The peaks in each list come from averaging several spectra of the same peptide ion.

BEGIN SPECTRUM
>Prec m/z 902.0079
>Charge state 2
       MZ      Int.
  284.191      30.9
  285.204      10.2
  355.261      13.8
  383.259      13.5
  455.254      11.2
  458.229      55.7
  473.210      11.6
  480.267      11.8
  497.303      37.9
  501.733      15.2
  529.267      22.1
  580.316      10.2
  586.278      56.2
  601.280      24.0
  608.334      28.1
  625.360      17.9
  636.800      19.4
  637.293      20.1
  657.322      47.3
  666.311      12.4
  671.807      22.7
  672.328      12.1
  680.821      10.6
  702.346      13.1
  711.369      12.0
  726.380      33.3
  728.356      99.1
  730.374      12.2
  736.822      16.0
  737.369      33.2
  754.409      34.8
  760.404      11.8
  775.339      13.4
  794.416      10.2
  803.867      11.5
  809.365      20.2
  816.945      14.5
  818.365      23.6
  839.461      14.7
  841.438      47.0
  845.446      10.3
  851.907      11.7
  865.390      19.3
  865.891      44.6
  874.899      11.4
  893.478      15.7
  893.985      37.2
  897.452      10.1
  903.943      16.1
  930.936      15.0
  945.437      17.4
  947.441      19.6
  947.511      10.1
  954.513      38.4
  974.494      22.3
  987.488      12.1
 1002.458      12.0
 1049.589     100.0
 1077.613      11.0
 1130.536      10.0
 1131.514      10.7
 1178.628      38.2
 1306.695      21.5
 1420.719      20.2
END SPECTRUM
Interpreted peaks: {"b3": 284.191, "a4": 355.261, "b4": 383.259, "internal-LVNQ": 455.254, "b5-NH3": 480.267, "b5": 497.303, "b6-NH3": 608.334, "b6": 625.360, "y12-NH3++": 702.346, "y6": 726.380, "b7-NH3": 737.369, "b7": 754.409, "y13++": 760.404, "y14++": 816.945, "y7": 839.461, "y15++": 845.446, "p-NH3++": 893.478, "b9-NH3": 947.511, "y9": 1049.589, "b10": 1077.613, "y10": 1178.628, "y11": 1306.695, "y12": 1420.719}
ID: IGLVNQEPLLFMTSIK [very high, 99%]
Modifications: none; Chemical formula: C83H139N19O23S; Share of listed intensity explained: 37%; Residues whose order the peaks leave open: P8-L9, F11-K16

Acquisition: The sample material stems from Zea mays. Tandem mass spectra were obtained by CID.